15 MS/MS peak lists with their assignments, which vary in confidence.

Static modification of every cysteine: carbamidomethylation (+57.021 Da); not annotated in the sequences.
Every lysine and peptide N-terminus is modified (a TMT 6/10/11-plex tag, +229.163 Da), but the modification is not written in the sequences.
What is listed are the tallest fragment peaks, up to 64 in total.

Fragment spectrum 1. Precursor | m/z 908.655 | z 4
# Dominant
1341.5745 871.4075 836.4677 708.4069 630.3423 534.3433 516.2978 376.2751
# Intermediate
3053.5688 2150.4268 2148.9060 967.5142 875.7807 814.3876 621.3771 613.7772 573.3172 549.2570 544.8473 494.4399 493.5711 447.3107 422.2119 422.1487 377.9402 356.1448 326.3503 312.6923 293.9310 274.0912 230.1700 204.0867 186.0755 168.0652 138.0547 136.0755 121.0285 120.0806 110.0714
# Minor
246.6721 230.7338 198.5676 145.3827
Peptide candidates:
- GTGAGGDS(+79.97)GPEEDYLSLGAEACNFMQSSSAK, probability 90%
Assignments: [(120.0806, "immonium F"), (136.0755, "immonium Y"), (230.1700, "intact tag"), (356.1448, "PEE internal"), (376.2751, "y1"), (422.1487, "CNF internal"), (447.3107, "y2"), (516.2978, "b4"), (534.3433, "y3"), (573.3172, "b5"), (621.3771, "y4"), (630.3423, "b6"), (708.4069, "y5"), (814.3876, "b8-H3PO4"), (836.4677, "y6"), (871.4075, "b9-H3PO4"), (967.5142, "y7"), (1341.5745, "b13-H3PO4")]

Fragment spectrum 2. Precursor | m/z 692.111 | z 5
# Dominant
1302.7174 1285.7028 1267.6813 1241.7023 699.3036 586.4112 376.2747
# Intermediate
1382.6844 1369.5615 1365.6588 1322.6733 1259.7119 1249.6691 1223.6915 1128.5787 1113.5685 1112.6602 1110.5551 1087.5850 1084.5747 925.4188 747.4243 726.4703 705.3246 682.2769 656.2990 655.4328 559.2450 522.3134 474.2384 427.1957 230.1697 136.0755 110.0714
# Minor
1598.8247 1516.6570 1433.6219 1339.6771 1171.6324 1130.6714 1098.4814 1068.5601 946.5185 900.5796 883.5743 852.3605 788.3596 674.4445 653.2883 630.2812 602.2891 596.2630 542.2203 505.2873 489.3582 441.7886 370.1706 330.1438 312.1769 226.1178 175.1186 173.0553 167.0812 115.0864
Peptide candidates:
- EDSSGM(+15.99)HHENQTYPPY(+79.97)SPQAQPQPIHR, probability 35%
- EDSSGM(+15.99)HHENQTY(+79.97)PPYSPQAQPQPIHR, probability 30%
- EDSSGM(+15.99)HHENQTYPPYS(+79.97)PQAQPQPIHR, probability 20%
Assignments (top candidate): [(110.0714, "immonium H"), (136.0755, "immonium Y"), (175.1186, "y1"), (230.1697, "intact tag"), (312.1769, "y2"), (474.2384, "b2"), (505.2873, "y4-NH3"), (522.3134, "y4"), (705.3246, "b5"), (747.4243, "y6"), (788.3596, "b6-CH4SO"), (852.3605, "b6"), (925.4188, "b7-CH4SO"), (946.5185, "y8"), (1171.6324, "y10"), (1369.5615, "b10"), (1433.6219, "b11-CH4SO")]

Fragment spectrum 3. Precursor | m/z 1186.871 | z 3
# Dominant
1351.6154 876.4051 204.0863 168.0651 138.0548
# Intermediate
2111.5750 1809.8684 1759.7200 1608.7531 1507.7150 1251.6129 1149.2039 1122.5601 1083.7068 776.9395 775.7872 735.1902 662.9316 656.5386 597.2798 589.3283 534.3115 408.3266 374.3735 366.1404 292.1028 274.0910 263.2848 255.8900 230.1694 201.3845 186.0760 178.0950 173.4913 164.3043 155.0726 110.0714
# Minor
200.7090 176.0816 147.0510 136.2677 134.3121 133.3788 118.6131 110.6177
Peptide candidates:
- SASACST(+79.97)PTHTPQDSLTGVGGDVQEAFAQSSR, probability 20%
- S(+79.97)ASACSTPTHTPQDSLTGVGGDVQEAFAQSSR, probability 15%
- SASACS(+79.97)TPTHTPQDSLTGVGGDVQEAFAQSSR, probability 10%
- SASACSTPTHT(+79.97)PQDSLTGVGGDVQEAFAQSSR, probability 10%
Assignments (top candidate): [(110.0714, "immonium H"), (230.1694, "intact tag"), (876.4051, "b7-H3PO4"), (1122.5601, "y10"), (1351.6154, "y13"), (1507.7150, "y15"), (1608.7531, "y16")]

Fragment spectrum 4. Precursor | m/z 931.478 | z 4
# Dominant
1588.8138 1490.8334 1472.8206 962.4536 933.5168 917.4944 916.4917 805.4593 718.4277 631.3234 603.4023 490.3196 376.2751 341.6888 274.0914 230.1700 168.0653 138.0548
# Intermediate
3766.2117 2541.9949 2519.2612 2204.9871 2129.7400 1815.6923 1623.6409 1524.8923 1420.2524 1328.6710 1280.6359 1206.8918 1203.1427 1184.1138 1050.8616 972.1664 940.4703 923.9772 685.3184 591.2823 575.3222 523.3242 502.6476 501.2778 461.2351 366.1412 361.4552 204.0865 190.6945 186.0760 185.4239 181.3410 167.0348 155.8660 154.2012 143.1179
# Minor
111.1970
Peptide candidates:
- TGSSS(+79.97)PPGGPPKPGSQLDSM(+15.99)LGSLQSDLNK, probability 55%
- TGSS(+79.97)SPPGGPPKPGSQLDSM(+15.99)LGSLQSDLNK, probability 20%
- TGS(+79.97)SSPPGGPPKPGSQLDSM(+15.99)LGSLQSDLNK, probability 10%
Assignments (top candidate): [(230.1700, "intact tag"), (376.2751, "y1"), (490.3196, "y2"), (603.4023, "y3"), (631.3234, "b5-H3PO4"), (718.4277, "y4"), (805.4593, "y5"), (916.4917, "y6-NH3"), (917.4944, "y6-NH3 13C"), (933.5168, "y6"), (1490.8334, "b12-H3PO4"), (1588.8138, "b12")]

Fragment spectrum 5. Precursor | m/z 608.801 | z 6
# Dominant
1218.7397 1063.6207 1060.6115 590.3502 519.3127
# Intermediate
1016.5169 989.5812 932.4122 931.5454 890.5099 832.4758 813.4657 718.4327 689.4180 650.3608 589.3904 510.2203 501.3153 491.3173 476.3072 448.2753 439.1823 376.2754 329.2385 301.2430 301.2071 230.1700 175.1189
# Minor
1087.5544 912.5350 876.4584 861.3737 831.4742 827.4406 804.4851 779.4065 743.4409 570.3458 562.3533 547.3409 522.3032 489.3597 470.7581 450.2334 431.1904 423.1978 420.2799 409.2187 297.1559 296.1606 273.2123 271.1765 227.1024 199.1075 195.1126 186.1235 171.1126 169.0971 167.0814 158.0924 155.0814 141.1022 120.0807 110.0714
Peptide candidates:
- AFAAVPTSHPPEDAPAQPPTPGPAAS(+79.97)PEQLSFR, probability 90%
Assignments: [(110.0714, "immonium H"), (120.0807, "immonium F"), (158.0924, "y1-NH3"), (175.1189, "y1"), (230.1700, "intact tag"), (273.2123, "a1"), (296.1606, "PPT internal"), (297.1559, "PAQ internal"), (301.2071, "b1"), (409.2187, "y3"), (420.2799, "a2"), (423.1978, "PTSH internal"), (439.1823, "PPED internal"), (448.2753, "b2"), (450.2334, "PPTPG internal"), (491.3173, "a3"), (510.2203, "PPEDA internal"), (519.3127, "b3"), (522.3032, "y4"), (562.3533, "a4"), (590.3502, "b4"), (650.3608, "y5"), (689.4180, "b5"), (779.4065, "y6"), (876.4584, "y7"), (1016.5169, "y9-H3PO4"), (1087.5544, "y10-H3PO4")]

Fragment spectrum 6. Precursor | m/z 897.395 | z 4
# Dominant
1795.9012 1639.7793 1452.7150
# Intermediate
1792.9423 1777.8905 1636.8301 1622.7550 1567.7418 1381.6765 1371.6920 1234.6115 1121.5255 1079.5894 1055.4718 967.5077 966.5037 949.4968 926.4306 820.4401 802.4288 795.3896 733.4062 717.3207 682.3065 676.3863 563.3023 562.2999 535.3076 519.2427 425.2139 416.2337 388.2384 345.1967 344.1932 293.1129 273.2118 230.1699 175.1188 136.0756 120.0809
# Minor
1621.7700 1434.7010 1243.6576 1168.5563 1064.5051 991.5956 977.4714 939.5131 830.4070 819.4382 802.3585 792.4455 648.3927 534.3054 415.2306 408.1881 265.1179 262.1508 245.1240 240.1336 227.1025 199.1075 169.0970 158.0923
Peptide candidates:
- CEYLMELMTPAACPEPPPEAPTEDDHDEL, probability 90%
Assignments: [(136.0756, "immonium Y"), (230.1699, "intact tag"), (240.1336, "PAA internal"), (519.2427, "b2"), (682.3065, "b3"), (795.3896, "b4"), (926.4306, "b5"), (1055.4718, "b6"), (1168.5563, "b7"), (1621.7700, "b12-H2O"), (1639.7793, "b12")]

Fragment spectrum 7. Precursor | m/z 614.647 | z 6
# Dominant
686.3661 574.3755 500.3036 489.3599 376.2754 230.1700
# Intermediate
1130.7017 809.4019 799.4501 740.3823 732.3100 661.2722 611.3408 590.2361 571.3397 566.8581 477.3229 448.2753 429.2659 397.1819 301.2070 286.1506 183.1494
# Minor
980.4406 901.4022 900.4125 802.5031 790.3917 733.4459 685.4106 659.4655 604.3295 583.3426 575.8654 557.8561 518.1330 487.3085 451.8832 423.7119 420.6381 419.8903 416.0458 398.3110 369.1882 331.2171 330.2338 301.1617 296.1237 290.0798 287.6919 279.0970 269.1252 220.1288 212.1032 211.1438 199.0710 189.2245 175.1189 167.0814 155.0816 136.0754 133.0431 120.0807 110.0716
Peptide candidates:
- GAAAADLLSSSPESQHGGTQS(+79.97)PGGGQPLLQPTK, probability 30%
- GAAAADLLSSS(+79.97)PESQHGGTQSPGGGQPLLQPTK, probability 30%
- GAAAADLLS(+79.97)SSPESQHGGTQSPGGGQPLLQPTK, probability 10%
- GAAAADLLSS(+79.97)SPESQHGGTQSPGGGQPLLQPTK, probability 5%
Assignments (top candidate): [(110.0716, "immonium H"), (155.0816, "PG internal"), (183.1494, "PL-CO internal"), (211.1438, "PL internal"), (212.1032, "PGG internal"), (230.1700, "intact tag"), (269.1252, "PGGG internal"), (287.6919, "y3^2"), (330.2338, "a2"), (376.2754, "y1"), (397.1819, "PGGGQ internal"), (429.2659, "b3"), (477.3229, "y2"), (500.3036, "b4"), (571.3397, "b5"), (574.3755, "y3"), (685.4106, "y4-NH3"), (686.3661, "b6"), (799.4501, "b7")]

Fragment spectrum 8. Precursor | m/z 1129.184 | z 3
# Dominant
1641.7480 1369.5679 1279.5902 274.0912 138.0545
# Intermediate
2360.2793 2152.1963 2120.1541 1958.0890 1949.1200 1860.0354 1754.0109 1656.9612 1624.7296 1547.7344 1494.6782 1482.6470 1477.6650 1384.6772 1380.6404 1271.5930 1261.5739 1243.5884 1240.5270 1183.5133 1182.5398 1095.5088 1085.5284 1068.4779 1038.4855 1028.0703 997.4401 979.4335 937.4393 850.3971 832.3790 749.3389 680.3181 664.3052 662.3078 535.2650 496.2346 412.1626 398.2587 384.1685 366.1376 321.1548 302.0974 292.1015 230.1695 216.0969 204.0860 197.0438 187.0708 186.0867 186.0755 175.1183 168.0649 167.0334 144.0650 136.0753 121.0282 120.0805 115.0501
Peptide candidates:
- VS(+79.97)PSSTEADGELYVFNTPSGTSSVETQMR, probability 99%
Assignments: [(120.0805, "immonium F"), (136.0753, "immonium Y"), (175.1183, "y1"), (187.0708, "AD internal"), (216.0969, "NT internal"), (230.1695, "intact tag"), (302.0974, "DGE internal"), (398.2587, "b2-H3PO4"), (496.2346, "b2"), (535.2650, "y4"), (662.3078, "b4-H2O"), (664.3052, "y5"), (680.3181, "b4"), (749.3389, "b5-H2O"), (850.3971, "y7"), (937.4393, "y8"), (979.4335, "b7-H2O"), (997.4401, "b7"), (1038.4855, "y9"), (1068.4779, "b8"), (1085.5284, "b9-H3PO4"), (1095.5088, "y10"), (1182.5398, "y11"), (1183.5133, "b9"), (1240.5270, "b10"), (1261.5739, "y12-H2O"), (1271.5930, "b11-H3PO4"), (1279.5902, "y12"), (1369.5679, "b11"), (1380.6404, "y13"), (1384.6772, "b12-H3PO4"), (1477.6650, "y14-NH3"), (1482.6470, "b12"), (1494.6782, "y14"), (1547.7344, "b13-H3PO4"), (1624.7296, "y15-NH3"), (1641.7480, "y15")]

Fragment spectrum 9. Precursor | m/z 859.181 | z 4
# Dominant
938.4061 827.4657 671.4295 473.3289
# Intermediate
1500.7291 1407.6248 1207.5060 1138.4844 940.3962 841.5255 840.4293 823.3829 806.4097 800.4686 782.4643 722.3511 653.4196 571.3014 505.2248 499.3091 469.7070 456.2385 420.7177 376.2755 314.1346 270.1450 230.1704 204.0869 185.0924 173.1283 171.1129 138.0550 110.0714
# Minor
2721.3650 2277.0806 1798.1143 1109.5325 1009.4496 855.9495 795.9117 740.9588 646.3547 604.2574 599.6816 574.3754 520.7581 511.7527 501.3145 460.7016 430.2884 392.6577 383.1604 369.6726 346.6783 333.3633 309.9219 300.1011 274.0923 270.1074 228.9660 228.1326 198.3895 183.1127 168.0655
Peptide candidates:
- SLS(+79.97)PEDAESLSVLSVPSPDTANQEPTPK, probability 90%
Assignments: [(185.0924, "PS internal"), (230.1704, "intact tag"), (314.1346, "PDT internal"), (376.2755, "y1"), (430.2884, "b2"), (473.3289, "y2"), (499.3091, "b3-H3PO4"), (574.3754, "y3"), (653.4196, "y4-H2O"), (671.4295, "y4"), (782.4643, "y5-H2O"), (800.4686, "y5"), (823.3829, "b5"), (840.4293, "b6-H3PO4"), (938.4061, "b6"), (1009.4496, "b7"), (1138.4844, "b8"), (1207.5060, "b9-H2O"), (1407.6248, "b11-H2O")]

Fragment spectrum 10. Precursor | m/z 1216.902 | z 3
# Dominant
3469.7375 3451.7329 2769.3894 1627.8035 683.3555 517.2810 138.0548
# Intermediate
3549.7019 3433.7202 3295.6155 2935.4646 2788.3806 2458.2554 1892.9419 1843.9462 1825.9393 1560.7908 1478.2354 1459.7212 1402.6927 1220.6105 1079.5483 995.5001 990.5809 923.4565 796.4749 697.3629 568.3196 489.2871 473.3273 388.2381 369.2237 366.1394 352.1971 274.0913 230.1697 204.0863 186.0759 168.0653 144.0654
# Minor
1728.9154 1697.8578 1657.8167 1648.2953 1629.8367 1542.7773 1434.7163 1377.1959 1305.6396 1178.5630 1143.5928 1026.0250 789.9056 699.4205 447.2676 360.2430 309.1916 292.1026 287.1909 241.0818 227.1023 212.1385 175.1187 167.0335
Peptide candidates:
- GTEPS(+79.97)PGGTPQPSRPVS(+79.97)PAGPPEGVPEEAQPPR, probability 75%
- GTEPSPGGT(+79.97)PQPSRPVS(+79.97)PAGPPEGVPEEAQPPR, probability 25%
Assignments (top candidate): [(175.1187, "y1"), (230.1697, "intact tag"), (287.1909, "b1"), (352.1971, "y3-NH3"), (360.2430, "a2"), (369.2237, "y3"), (388.2381, "b2"), (489.2871, "a3"), (517.2810, "b3"), (568.3196, "y5"), (683.3555, "b5-H3PO4"), (697.3629, "y6"), (923.4565, "y8"), (995.5001, "b9-H3PO4"), (1079.5483, "y10"), (1220.6105, "b11-H3PO4"), (1305.6396, "y12"), (1402.6927, "y13"), (1459.7212, "y14"), (1560.7908, "b14-H3PO4"), (1627.8035, "y16"), (1892.9419, "y19-H3PO4"), (2458.2554, "y24-H3PO4")]

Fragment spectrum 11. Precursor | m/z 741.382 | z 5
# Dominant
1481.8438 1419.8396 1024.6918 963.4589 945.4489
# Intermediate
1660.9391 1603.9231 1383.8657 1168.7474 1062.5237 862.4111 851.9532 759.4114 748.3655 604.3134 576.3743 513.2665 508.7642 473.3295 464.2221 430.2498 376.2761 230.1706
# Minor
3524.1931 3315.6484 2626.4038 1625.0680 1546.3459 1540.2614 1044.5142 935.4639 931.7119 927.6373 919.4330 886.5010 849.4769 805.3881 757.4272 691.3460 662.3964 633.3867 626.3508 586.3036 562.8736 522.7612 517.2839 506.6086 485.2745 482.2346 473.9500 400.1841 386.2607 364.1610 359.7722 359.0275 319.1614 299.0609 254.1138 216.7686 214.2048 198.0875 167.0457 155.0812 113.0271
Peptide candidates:
- AESSSGGGTVPSSAGILEQGPSPGDGS(+79.97)PPKPK, probability 90%
- AESSSGGGTVPSSAGILEQGPS(+79.97)PGDGSPPKPK, probability 10%
Assignments (top candidate): [(155.0812, "GP internal"), (230.1706, "intact tag"), (376.2761, "y1"), (400.1841, "PSSAG internal"), (430.2498, "b2"), (473.3295, "y2"), (506.6086, "y10^3"), (513.2665, "PSSAGI internal"), (517.2839, "b3"), (586.3036, "b4-H2O"), (604.3134, "b4"), (633.3867, "y8-H3PO4^2"), (691.3460, "b5"), (748.3655, "b6"), (759.4114, "y10^2"), (805.3881, "b7"), (862.4111, "b8"), (927.6373, "y4"), (935.4639, "a9"), (945.4489, "b9-H2O"), (963.4589, "b9"), (1024.6918, "y5"), (1044.5142, "b10-H2O"), (1062.5237, "b10"), (1419.8396, "y10-H3PO4"), (1603.9231, "y12-H3PO4"), (1660.9391, "y13-H3PO4")]

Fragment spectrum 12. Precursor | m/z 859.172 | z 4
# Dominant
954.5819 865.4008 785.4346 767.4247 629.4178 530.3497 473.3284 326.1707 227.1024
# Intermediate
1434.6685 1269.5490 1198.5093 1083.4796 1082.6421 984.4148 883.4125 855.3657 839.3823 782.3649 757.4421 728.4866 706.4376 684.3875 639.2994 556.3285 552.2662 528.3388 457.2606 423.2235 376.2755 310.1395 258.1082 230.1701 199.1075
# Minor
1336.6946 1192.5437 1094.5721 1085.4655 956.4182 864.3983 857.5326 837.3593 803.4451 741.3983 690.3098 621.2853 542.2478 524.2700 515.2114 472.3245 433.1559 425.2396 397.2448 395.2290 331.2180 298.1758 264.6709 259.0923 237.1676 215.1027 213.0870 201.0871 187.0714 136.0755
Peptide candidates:
- TGS(+79.97)VQTPPDLESSEEVDAAEGAPEVVGPK, probability 98%
Assignments: [(187.0714, "DA internal"), (199.1075, "TP internal"), (201.0871, "AE internal"), (213.0870, "PD internal"), (215.1027, "VD internal"), (227.1024, "PE internal"), (230.1701, "intact tag"), (237.1676, "y2^2"), (258.1082, "DAA internal"), (259.0923, "EE internal"), (310.1395, "PPD internal"), (326.1707, "PDL internal"), (331.2180, "b1"), (376.2755, "y1"), (423.2235, "PPDL internal"), (425.2396, "PEVV internal"), (433.1559, "ESSE internal"), (457.2606, "b3-H3PO4"), (473.3284, "y2"), (530.3497, "y3"), (542.2478, "PDLES internal"), (552.2662, "PPDLE internal"), (556.3285, "b4-H3PO4"), (629.4178, "y4"), (639.2994, "PPDLES internal"), (684.3875, "b5-H3PO4"), (728.4866, "y5"), (782.3649, "b5"), (785.4346, "b6-H3PO4"), (857.5326, "y6"), (865.4008, "b6-H2O"), (883.4125, "b6"), (954.5819, "y7"), (1082.6421, "y9"), (1094.5721, "b9-H3PO4"), (1192.5437, "b9"), (1336.6946, "b11-H3PO4"), (1434.6685, "b11")]

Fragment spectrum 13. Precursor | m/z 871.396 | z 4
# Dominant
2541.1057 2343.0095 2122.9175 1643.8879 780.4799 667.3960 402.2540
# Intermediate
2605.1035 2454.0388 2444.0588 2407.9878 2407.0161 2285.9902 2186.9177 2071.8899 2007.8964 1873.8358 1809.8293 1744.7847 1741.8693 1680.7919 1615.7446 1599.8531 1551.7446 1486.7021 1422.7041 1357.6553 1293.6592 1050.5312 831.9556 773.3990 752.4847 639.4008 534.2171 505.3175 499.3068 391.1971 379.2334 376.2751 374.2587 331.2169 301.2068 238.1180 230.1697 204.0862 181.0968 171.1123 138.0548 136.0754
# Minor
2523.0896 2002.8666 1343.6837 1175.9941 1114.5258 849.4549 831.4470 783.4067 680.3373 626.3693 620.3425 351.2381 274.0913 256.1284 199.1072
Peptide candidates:
- TAPPALPTGYDS(+79.97)EEEEESRPM(+15.99)SYDEK, probability 75%
- TAPPALPT(+79.97)GYDSEEEEESRPM(+15.99)SYDEK, probability 20%
- TAPPALPTGY(+79.97)DSEEEEESRPM(+15.99)SYDEK, probability 5%
Assignments (top candidate): [(136.0754, "immonium Y"), (171.1123, "PT-CO internal"), (181.0968, "PT-H2O internal"), (199.1072, "PT internal"), (230.1697, "intact tag"), (238.1180, "PTG-H2O internal"), (256.1284, "PTG internal"), (331.2169, "b1"), (374.2587, "a2"), (376.2751, "y1"), (379.2334, "PPAL internal"), (402.2540, "b2"), (499.3068, "b3"), (505.3175, "y2"), (534.2171, "PTGYD internal"), (620.3425, "y3"), (639.4008, "a5"), (667.3960, "b5"), (752.4847, "a6"), (780.4799, "b6"), (783.4067, "y4"), (1050.5312, "y7-CH4SO"), (1114.5258, "y7"), (1293.6592, "y9-CH4SO"), (1357.6553, "y9"), (1422.7041, "y10-CH4SO"), (1486.7021, "y10"), (1551.7446, "y11-CH4SO"), (1615.7446, "y11"), (1680.7919, "y12-CH4SO"), (1744.7847, "y12"), (1809.8293, "y13-CH4SO"), (1873.8358, "y13"), (2002.8666, "y14"), (2071.8899, "y15-H3PO4"), (2186.9177, "y16-H3PO4"), (2407.0161, "y18-H3PO4"), (2605.1035, "y20-H3PO4")]

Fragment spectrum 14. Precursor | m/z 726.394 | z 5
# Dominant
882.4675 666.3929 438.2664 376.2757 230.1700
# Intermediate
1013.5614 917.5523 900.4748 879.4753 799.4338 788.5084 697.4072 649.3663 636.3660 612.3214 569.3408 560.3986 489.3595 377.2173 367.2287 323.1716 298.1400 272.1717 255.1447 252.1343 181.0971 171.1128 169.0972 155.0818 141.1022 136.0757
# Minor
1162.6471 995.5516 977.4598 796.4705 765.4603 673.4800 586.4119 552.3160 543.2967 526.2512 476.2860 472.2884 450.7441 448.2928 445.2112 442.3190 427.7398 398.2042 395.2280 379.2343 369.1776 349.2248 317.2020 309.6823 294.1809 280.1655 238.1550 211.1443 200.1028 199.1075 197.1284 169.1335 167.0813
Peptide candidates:
- HAPTYTIPLS(+79.97)PVLSPTLPAEAPTAQVPPSLPR, probability 55%
- HAPTYTIPLSPVLS(+79.97)PTLPAEAPTAQVPPSLPR, probability 25%
- HAPTYTIPLSPVLSPT(+79.97)LPAEAPTAQVPPSLPR, probability 5%
Assignments (top candidate): [(136.0757, "immonium Y"), (141.1022, "AP-CO internal"), (169.0972, "AP internal"), (169.1335, "PV-CO internal"), (171.1128, "PT-CO internal"), (181.0971, "PT-H2O internal"), (197.1284, "PV internal"), (199.1075, "PT internal"), (200.1028, "AQ internal"), (211.1443, "IP internal"), (230.1700, "intact tag"), (255.1447, "y2-NH3"), (272.1717, "y2"), (294.1809, "VPP internal"), (298.1400, "PAE internal"), (309.6823, "b4-H2O^2"), (367.2287, "b1"), (369.1776, "PAEA internal"), (395.2280, "PPSL internal"), (398.2042, "PTAQ internal"), (438.2664, "b2"), (450.7441, "b6^2"), (472.2884, "y4"), (552.3160, "y5-NH3"), (569.3408, "y5"), (636.3660, "b4"), (649.3663, "y6-NH3"), (666.3929, "y6"), (765.4603, "y7"), (799.4338, "b5"), (882.4675, "b6-H2O"), (900.4748, "b6"), (995.5516, "b7-H2O"), (1013.5614, "b7"), (1162.6471, "y11")]

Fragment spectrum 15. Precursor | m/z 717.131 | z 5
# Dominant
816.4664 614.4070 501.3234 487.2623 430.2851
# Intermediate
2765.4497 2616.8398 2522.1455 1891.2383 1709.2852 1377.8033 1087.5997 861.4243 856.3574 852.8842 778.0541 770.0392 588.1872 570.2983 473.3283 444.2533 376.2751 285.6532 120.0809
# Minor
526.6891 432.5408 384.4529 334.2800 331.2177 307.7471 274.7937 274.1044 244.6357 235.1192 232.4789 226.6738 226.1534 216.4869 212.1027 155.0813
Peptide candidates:
- TVAISDAAQLPHDYCTT(+79.97)PGGTLFSTT(+79.97)PGGTR, probability 50%
- TVAISDAAQLPHDYCTTPGGT(+79.97)LFSTT(+79.97)PGGTR, probability 15%
- TVAISDAAQLPHDYCT(+79.97)TPGGTLFSTT(+79.97)PGGTR, probability 10%
- TVAISDAAQLPHDY(+79.97)CTTPGGTLFSTT(+79.97)PGGTR, probability 10%
Assignments (top candidate): [(120.0809, "immonium F"), (155.0813, "PG internal"), (212.1027, "PGG internal"), (235.1192, "PH internal"), (274.1044, "SDA internal"), (285.6532, "y6-H3PO4^2"), (331.2177, "b1"), (430.2851, "b2"), (473.3283, "a3"), (487.2623, "y5"), (501.3234, "b3"), (570.2983, "y6-H3PO4"), (614.4070, "b4"), (816.4664, "b6"), (856.3574, "y8")]

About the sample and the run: Material from Homo sapiens was analysed. Cleaved with trypsin. Data were collected on Q Exactive. Fragment m/z values are singly charged equivalents where a charge could be assigned, and as recorded otherwise.